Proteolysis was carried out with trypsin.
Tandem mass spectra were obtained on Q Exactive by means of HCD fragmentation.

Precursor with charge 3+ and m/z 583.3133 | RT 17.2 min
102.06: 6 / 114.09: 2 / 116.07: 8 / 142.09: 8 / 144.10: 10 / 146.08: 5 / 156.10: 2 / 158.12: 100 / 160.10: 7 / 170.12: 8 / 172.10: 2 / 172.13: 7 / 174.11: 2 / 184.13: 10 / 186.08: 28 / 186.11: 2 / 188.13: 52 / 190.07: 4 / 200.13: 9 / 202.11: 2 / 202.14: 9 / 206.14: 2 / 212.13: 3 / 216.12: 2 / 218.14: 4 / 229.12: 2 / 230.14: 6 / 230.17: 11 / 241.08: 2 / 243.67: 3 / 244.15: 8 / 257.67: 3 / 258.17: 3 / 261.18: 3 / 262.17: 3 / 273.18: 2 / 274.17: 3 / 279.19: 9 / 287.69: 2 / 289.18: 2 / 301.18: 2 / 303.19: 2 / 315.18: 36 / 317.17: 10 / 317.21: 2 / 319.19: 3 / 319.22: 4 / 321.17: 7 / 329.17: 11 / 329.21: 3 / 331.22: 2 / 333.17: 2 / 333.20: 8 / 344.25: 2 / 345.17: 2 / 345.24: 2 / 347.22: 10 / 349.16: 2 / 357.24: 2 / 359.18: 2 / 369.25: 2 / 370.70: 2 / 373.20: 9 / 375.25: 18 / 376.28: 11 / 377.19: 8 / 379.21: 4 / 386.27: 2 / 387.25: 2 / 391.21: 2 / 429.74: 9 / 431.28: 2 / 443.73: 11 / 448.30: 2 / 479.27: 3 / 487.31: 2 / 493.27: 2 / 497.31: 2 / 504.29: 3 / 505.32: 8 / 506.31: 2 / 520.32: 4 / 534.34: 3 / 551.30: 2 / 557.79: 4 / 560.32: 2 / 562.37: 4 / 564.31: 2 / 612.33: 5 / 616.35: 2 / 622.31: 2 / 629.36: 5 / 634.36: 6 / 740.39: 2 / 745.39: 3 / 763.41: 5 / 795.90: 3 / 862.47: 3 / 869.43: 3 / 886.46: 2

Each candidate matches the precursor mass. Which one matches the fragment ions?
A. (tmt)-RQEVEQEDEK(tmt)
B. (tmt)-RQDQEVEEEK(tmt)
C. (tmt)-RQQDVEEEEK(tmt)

Result: B, (tmt)-RQDQEVEEEK(tmt).

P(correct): 99%
Peak assignments: 376.28 -> y1, 505.32 -> y2, 634.36 -> y3, 763.41 -> y4, 862.47 -> y5, 386.27 -> b1, 257.67 -> b2 2+, 629.36 -> b3, 315.18 -> b3 2+, 379.21 -> b4 2+, 886.46 -> b5, 443.73 -> b5 2+, 493.27 -> b6 2+, 557.79 -> b7 2+, 622.31 -> b8 2+, 487.31 -> y2-H2O, 244.15 -> y2-H2O 2+, 616.35 -> y3-H2O, 745.39 -> y4-H2O, 373.20 -> y4-H2O 2+, 497.31 -> b2-NH3, 612.33 -> b3-NH3, 740.39 -> b4-NH3, 370.70 -> b4-NH3 2+, 869.43 -> b5-NH3, 102.06 -> Imm-E, 230.17 -> intact tag